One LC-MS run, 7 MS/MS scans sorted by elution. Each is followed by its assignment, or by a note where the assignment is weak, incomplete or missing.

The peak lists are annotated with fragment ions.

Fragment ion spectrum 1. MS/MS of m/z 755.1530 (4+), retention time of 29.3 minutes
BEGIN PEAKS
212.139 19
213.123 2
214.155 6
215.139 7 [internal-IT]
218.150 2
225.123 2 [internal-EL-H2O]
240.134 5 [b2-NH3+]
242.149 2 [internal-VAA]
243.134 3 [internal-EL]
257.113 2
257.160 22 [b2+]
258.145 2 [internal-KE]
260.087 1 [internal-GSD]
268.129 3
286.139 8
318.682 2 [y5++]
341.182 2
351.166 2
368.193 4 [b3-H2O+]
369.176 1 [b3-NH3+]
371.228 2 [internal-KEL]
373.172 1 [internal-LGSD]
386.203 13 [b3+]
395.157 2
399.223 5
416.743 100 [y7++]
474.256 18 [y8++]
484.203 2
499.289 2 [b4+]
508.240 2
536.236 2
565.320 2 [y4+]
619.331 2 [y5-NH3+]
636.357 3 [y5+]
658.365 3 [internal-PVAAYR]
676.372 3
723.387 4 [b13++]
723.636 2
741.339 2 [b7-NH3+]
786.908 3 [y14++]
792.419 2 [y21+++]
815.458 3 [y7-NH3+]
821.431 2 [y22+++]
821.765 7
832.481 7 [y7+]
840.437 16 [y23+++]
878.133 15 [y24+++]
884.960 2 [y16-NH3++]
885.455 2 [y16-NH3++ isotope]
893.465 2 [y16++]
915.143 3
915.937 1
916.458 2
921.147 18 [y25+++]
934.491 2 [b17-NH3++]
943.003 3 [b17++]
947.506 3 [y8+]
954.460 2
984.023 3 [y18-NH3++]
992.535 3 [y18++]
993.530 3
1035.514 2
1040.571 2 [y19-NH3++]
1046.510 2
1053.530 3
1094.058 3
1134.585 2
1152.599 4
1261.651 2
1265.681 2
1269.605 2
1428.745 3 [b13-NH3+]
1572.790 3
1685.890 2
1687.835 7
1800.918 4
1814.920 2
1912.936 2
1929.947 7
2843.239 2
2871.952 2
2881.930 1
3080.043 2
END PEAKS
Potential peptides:
1. (+57.02)-AKELGSDYIVVGRPITQADDPVAAYRR (40%)
2. AK(+57.02)ELGSDYIVVGRPITQADDPVAAYRR (30%)
3. other (30%)
The site of the modification is ambiguous.
Neutral mass: 3016.583 Da

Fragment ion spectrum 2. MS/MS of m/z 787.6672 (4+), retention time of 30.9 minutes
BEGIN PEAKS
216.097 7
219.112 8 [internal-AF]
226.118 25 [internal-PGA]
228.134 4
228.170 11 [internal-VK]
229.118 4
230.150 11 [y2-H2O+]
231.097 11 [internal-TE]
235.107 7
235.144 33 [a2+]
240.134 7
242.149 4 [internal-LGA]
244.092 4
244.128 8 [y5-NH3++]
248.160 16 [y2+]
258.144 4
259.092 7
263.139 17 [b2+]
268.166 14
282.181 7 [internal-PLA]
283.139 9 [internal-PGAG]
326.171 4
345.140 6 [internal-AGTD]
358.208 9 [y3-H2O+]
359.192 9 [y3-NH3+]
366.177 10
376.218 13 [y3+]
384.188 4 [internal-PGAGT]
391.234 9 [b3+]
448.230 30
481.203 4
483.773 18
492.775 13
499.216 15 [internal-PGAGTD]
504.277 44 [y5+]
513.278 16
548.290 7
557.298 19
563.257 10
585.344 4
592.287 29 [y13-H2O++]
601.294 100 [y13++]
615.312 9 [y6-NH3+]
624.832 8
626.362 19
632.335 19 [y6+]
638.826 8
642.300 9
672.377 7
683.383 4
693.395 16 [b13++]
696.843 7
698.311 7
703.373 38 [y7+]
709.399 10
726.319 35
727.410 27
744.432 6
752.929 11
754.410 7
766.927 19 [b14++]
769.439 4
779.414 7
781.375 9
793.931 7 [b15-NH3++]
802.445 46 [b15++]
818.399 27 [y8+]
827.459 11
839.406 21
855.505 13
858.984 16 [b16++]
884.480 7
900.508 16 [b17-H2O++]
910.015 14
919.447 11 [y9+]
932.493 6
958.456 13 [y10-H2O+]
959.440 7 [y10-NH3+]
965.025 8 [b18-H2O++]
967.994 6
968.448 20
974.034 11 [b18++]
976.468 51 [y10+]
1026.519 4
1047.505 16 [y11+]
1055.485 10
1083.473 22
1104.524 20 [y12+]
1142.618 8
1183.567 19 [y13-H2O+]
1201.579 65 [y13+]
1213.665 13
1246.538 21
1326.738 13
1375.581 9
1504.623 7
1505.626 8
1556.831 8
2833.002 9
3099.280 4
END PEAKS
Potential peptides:
1. YVKPLATGEK(+57.02)LGAFALTEPGAGTDAQGAQTK (60%)
2. YVKPLATGE(+57.02)KLGAFALTEPGAGTDAQGAQTK (10%)
3. other (30%)
The site of the modification is ambiguous.
Neutral mass: 3146.640 Da

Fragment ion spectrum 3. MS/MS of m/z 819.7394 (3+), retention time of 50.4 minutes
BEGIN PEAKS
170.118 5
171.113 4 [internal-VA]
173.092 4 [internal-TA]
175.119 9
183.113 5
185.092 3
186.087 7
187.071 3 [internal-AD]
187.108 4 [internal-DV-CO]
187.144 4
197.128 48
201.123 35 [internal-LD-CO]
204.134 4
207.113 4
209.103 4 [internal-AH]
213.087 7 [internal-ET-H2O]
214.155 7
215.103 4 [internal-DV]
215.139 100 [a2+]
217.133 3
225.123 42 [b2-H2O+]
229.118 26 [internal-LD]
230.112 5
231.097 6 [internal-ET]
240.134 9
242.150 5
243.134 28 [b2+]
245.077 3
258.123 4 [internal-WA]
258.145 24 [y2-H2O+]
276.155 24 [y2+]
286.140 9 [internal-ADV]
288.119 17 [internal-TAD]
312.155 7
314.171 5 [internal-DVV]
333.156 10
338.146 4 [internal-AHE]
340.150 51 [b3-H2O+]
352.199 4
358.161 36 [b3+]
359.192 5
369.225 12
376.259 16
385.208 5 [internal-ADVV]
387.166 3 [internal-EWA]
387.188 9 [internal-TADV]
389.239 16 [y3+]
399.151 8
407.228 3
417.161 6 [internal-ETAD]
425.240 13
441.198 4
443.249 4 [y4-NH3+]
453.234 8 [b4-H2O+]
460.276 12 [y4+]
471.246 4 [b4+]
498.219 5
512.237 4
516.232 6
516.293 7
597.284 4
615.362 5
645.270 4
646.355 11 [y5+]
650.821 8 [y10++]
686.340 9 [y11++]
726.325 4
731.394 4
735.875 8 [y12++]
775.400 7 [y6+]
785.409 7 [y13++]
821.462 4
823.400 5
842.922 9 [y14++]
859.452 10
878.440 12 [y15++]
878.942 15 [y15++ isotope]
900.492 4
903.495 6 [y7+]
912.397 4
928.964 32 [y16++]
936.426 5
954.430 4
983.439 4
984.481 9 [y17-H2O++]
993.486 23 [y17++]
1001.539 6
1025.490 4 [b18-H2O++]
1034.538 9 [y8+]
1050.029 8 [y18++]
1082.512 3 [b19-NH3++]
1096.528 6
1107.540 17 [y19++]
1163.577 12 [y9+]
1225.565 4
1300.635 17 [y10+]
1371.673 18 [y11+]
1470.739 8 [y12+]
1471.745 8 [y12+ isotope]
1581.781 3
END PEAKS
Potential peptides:
1. ELDLETADVVAHEMKEWAIEK isolated at M+1 (99%)
Share of listed intensity explained: 72%
Cleavages seen: 18 of 20
Neutral mass: 2456.196 Da (M+1 peak)

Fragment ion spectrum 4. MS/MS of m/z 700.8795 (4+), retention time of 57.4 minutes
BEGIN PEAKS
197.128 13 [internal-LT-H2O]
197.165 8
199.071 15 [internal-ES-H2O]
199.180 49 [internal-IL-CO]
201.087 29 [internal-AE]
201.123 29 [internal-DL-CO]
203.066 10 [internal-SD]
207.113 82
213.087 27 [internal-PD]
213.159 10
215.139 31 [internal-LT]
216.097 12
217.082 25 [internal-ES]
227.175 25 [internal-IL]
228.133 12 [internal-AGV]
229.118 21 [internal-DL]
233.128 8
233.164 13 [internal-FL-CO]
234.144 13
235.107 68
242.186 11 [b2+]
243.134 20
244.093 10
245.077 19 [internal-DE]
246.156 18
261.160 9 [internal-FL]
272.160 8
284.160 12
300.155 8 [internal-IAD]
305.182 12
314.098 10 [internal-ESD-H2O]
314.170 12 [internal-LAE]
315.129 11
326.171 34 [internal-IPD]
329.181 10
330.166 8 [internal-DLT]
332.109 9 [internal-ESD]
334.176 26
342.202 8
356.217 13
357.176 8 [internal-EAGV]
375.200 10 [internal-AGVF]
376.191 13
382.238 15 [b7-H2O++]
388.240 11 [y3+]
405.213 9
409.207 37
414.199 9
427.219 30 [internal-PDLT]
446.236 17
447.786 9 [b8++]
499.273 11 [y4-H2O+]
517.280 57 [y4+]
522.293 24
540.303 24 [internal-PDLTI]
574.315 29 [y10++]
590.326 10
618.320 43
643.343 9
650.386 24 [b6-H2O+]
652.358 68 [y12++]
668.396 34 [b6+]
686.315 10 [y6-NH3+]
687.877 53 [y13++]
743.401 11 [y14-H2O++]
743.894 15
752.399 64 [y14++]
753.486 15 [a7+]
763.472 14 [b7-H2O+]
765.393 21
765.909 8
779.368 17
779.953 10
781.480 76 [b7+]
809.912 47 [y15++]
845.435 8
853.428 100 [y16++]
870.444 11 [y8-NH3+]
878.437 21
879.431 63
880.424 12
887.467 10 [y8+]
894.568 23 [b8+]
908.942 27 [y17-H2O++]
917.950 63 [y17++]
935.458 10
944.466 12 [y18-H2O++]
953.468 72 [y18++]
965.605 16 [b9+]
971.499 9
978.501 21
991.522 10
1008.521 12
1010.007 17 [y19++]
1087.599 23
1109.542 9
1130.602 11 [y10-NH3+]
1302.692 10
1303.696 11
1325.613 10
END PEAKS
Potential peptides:
1. KIPDLTILAESDEAGVFLAIADEGRR isolated at M+1 (99%)
Share of listed intensity explained: 63%
Cleavages seen: 14 of 25
Neutral mass: 2799.489 Da (M+1 peak)

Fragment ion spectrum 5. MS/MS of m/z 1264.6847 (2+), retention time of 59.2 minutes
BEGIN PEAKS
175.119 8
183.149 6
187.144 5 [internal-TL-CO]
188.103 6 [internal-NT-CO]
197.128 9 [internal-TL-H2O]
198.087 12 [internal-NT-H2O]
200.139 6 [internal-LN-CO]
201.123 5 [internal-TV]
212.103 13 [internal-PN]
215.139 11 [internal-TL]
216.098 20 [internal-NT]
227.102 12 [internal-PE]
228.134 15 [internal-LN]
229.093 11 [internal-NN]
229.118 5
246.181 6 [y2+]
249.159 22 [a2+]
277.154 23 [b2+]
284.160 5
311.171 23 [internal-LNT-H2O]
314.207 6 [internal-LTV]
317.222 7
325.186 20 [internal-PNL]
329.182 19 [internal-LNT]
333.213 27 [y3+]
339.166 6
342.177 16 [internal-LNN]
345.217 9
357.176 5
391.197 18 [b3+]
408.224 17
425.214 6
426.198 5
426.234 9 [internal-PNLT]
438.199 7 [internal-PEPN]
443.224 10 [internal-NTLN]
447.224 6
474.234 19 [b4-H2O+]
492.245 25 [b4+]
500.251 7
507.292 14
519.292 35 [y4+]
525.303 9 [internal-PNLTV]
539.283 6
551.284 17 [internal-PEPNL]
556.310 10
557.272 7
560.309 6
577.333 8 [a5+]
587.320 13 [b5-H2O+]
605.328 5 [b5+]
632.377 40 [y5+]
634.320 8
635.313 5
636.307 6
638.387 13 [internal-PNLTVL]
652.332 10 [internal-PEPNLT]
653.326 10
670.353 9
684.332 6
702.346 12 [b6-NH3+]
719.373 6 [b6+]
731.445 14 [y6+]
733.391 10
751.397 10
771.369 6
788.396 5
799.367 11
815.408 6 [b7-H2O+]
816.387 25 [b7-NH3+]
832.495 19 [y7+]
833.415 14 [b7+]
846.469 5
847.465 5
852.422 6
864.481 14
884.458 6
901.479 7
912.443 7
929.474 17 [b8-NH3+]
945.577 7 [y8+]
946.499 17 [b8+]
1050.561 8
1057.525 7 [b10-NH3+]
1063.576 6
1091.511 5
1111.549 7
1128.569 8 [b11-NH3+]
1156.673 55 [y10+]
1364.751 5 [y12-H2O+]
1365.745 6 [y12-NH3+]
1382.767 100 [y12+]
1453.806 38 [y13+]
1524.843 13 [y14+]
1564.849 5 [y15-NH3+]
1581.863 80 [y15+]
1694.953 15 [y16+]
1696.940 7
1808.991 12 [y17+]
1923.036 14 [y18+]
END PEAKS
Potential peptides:
1. YLNTLNNIGAAPEPNLTVLWSVK isolated at M+1 (99%)
Share of listed intensity explained: 77%
Cleavages seen: 18 of 22
Neutral mass: 2527.355 Da (M+1 peak)

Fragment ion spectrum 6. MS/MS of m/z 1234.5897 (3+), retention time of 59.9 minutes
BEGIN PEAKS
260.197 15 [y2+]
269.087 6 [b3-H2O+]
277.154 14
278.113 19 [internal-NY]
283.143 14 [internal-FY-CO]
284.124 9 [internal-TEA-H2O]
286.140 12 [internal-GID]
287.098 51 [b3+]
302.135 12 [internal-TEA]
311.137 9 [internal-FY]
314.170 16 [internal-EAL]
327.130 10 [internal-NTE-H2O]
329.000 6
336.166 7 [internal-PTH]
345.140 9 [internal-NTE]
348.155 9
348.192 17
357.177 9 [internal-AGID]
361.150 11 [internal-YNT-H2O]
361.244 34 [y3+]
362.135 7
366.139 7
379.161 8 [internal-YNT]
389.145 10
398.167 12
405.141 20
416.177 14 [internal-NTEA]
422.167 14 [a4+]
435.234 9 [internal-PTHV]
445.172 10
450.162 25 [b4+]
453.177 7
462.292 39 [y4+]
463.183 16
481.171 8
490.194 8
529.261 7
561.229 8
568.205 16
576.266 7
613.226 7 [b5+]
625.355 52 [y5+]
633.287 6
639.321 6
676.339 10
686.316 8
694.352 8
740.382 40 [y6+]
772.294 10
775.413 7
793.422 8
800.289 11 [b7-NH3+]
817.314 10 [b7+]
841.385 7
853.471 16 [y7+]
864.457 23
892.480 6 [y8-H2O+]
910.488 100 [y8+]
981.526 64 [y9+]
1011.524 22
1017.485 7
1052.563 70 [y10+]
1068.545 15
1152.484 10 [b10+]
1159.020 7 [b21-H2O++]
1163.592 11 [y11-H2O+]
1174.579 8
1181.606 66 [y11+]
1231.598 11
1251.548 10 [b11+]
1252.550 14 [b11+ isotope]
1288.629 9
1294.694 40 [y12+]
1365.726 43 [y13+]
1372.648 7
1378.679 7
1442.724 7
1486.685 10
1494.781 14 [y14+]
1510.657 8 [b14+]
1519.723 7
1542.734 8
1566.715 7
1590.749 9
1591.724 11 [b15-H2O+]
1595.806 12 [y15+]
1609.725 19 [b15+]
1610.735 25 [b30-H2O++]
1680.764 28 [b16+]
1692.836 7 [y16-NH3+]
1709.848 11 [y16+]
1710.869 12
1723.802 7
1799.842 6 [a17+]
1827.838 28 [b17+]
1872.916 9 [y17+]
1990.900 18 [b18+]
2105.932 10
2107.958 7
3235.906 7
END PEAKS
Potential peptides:
1. DGNYYGFPTHVGTTVAFYNTEALEAAGIDYTTIK isolated at M+2 (55%)
2. DGNYYGFPTHVGTTVAFYN(+0.98)TEALEAAGIDYTTIK isolated at M+1 (45%)
A deamidated peptide is hard to tell from a heavier isotope of the unmodified one.
Neutral mass: 3700.747 Da (M+2 peak)

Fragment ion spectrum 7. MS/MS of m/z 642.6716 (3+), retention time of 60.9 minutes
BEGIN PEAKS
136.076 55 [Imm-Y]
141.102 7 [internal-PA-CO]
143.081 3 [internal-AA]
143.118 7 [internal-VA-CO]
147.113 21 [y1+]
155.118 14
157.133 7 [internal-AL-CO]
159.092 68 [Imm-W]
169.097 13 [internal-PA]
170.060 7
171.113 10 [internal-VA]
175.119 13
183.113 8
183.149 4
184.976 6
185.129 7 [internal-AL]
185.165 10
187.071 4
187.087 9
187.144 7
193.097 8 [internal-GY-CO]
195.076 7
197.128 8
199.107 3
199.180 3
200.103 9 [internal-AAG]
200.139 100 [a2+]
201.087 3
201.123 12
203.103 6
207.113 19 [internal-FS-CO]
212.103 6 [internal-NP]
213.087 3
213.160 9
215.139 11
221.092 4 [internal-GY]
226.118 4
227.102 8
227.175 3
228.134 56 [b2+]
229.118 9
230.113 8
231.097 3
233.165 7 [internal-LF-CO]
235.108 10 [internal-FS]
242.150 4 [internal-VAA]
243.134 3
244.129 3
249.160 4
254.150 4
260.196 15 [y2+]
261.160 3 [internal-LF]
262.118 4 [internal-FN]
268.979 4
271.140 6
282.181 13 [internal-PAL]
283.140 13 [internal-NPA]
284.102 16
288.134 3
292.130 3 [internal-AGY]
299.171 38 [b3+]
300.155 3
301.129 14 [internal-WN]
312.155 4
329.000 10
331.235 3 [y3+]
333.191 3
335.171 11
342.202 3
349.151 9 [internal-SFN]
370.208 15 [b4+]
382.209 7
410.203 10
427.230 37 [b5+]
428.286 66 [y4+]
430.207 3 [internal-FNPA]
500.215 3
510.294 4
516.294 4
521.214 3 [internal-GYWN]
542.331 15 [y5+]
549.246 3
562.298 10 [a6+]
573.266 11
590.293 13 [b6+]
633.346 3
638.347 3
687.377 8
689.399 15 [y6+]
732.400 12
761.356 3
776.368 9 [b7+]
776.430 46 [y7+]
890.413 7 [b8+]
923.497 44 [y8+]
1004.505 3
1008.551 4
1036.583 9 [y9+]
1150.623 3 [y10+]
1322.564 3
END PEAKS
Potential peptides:
1. (+57.02)-AVAAGYWNLFSFNPALK (75%)
2. other (25%)
Neutral mass: 1924.993 Da

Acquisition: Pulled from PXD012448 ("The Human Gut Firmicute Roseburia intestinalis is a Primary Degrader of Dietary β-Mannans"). Sample from Roseburia intestinalis L1-82. The proteins had been digested by trypsin. Recorded with HCD fragmentation (instrument: Q Exactive).